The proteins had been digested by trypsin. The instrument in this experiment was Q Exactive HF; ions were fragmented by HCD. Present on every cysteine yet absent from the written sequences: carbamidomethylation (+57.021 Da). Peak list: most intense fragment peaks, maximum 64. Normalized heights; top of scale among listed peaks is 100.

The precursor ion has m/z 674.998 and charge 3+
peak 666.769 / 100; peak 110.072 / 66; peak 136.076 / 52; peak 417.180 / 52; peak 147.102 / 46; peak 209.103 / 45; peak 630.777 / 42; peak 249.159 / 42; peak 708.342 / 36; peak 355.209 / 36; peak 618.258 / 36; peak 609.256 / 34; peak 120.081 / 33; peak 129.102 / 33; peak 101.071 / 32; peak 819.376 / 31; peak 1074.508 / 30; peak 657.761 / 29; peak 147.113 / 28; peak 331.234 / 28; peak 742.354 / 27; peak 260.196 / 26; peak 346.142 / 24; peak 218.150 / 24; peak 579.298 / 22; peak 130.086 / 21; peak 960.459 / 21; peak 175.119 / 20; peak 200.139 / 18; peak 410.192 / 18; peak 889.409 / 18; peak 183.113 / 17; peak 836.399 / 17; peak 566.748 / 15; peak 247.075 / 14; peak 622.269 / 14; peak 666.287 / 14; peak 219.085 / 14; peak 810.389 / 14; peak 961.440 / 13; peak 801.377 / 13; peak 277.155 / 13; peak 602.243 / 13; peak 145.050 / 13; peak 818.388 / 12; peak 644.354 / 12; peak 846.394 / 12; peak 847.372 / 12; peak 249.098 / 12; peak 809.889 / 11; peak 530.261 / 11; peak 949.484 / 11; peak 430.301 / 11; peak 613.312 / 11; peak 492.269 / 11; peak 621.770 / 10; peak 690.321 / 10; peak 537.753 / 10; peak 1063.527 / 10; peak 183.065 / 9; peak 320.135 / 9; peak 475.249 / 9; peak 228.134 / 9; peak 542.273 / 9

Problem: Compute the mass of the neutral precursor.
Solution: Neutral mass = 3 × (m/z − 1.00728) = 2021.972 Da.

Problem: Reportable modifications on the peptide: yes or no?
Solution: No, there is none to report.

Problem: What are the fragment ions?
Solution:
y(1): 147.11
y(2): 218.15
y(3): 355.21
y(4): 492.27
y(5): 579.30
y(6): 708.34
y(7): 836.40
y(8): 949.48
y(8)²⁺: 475.25
y(9): 1063.53
y(14)²⁺: 809.89
b(2): 277.16
b(4): 542.27
b(5): 613.31
b(6): 742.35
b(7): 889.41
b(8): 960.46
b(9): 1074.51
b(9)²⁺: 537.75
y(1)-H2O: 129.10
y(1)-NH3: 130.09
y(2)-H2O: 200.14
y(7)-H2O: 818.39
y(7)-NH3: 819.38
y(7)-NH3²⁺: 410.19
y(14)-NH3²⁺: 801.38
a(2): 249.16
internal HA: 209.10
internal NL: 228.13
Q immonium: 101.07
H immonium: 110.07
F immonium: 120.08
Y immonium: 136.08
y(14)²⁺+i: 810.39

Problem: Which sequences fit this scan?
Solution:
1) IYQHAEFANLQESHHAK, probability 0.99

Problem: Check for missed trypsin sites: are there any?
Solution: No missed sites.

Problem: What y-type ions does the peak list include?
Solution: y1, y2, y3, y4, y5, y6, y7, y8, y9 and y14.

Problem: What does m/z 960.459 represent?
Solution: The ion at m/z 960.459 is b(8), corresponding to the first 8 residues (IYQHAEFA), charge 1+.

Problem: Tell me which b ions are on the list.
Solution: b2, b4, b5, b6, b7, b8 and b9.